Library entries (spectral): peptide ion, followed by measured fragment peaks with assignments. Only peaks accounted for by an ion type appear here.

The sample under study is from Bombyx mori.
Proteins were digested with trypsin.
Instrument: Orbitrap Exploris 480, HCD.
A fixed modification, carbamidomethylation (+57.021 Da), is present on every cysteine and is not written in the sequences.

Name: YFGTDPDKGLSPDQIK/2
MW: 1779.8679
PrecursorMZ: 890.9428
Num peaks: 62
185.093 4 int. SP
205.097 4 int. FG
213.088 14 int. DP
217.081 3 int. TD
242.187 3 y2-H2O
244.130 3 int. DK
256.093 7 int. GTD-H2O
260.197 26 y2
274.102 3 int. GTD
283.145 100 a2
288.135 3 int. FGT-H2O
306.145 4 int. FGT
311.140 46 b2
341.145 19 int. PDQ
341.185 17 int. PDK
368.161 17 b3
370.246 9 y3-H2O
371.229 15 y3-NH3
388.256 15 y3
421.173 17 int. FGTD
428.176 5 int. SPDQ
451.196 5 b4-H2O
454.230 5 int. PDQI
456.209 3 int. DPDK
469.207 6 b4
493.289 5 y9(2+)
503.287 5 y4
556.242 3 a5
566.225 10 b5-H2O
584.236 26 b5
590.328 6 y11-H2O(2+)
598.322 17 int. PDKGLS
599.328 37 y11(2+)
600.337 48 y5
656.843 8 y12(2+)
687.370 30 y6
697.320 5 b13(2+)
707.365 5 y13(2+)
726.874 6 y14-H2O(2+)
735.877 34 y14(2+)
761.349 7 b14(2+)
796.314 4 b7
809.412 26 y15(2+)
839.470 4 y8-H2O
857.475 39 y8
881.943 16 p-H2O(2+)
924.413 5 b8
981.437 6 b9
985.572 23 y9
1066.529 5 a10
1094.519 20 b10
1100.591 10 y10
1163.541 8 b11-H2O
1179.635 8 y11-H2O
1181.551 31 b11
1197.651 94 y11
1312.677 15 y12
1393.635 21 b13
1413.736 4 y13
1470.749 24 y14
1521.689 14 b14
1634.779 6 b15
How sure: confident

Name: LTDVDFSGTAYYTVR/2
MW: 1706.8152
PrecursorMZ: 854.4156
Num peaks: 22
175.120 44 y1
187.145 24 a2
197.128 25 b2-H2O
215.140 24 b2
274.188 8 y2
312.158 34 b3-H2O
330.170 48 b3
375.232 9 y3
429.236 9 b4
431.182 12 int. TDVD
538.305 15 y4
701.371 20 y5
772.404 27 y6
873.459 16 y7
930.470 58 y8
999.506 21 y9-H2O
1017.500 100 y9
1164.576 68 y10
1261.601 12 y11-H2O
1279.601 97 y11
1378.668 22 y12
1493.691 24 y13
How sure: confident

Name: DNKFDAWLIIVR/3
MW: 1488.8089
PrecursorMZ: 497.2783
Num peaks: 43
158.093 3 y1-NH3
159.092 68 Imm-W
175.119 27 y1
185.165 3 int. IV-CO
199.181 19 int. LI-CO
213.161 3 int. IV
227.176 12 int. LI
243.146 1 int. NK
250.682 4 y4(2+)
257.161 14 y2-NH3
258.125 2 int. AW
263.102 2 int. FD
272.177 3 int. WL-CO
274.188 19 y2
300.174 1 int. WL
326.246 1 int. IIV
334.141 4 int. FDA
340.261 2 int. LII
341.147 3 b3-NH3
358.175 3 b3
370.245 4 y3-NH3
387.272 67 y3
391.200 2 int. KFD
439.198 2 b7(2+)
462.237 4 int. KFDA
483.330 3 y4-NH3
487.229 3 b4-H2O
500.357 100 y4
505.242 4 b4
520.222 3 int. FDAW
603.245 5 b5-NH3
613.441 46 y5
620.265 8 b5
663.314 2 a6
673.297 2 b6-H2O
674.282 5 b6-NH3
691.309 16 b6
799.518 3 y6
849.391 5 a7
859.374 3 b7-H2O
860.366 4 b7-NH3
877.387 11 b7
990.470 3 b8
How sure: confident

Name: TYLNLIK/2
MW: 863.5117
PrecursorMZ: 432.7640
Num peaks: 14
129.102 34 y1-H2O
130.086 18 y1-NH3
136.076 30 Imm-Y
147.113 50 y1
237.124 100 a2
260.198 14 y2
265.119 10 b2
341.219 36 int. LNL
373.283 6 y3
454.304 3 int. LNLI
487.325 11 y4
504.280 3 int. YLNL
600.409 36 y5
763.473 10 y6
How sure: confident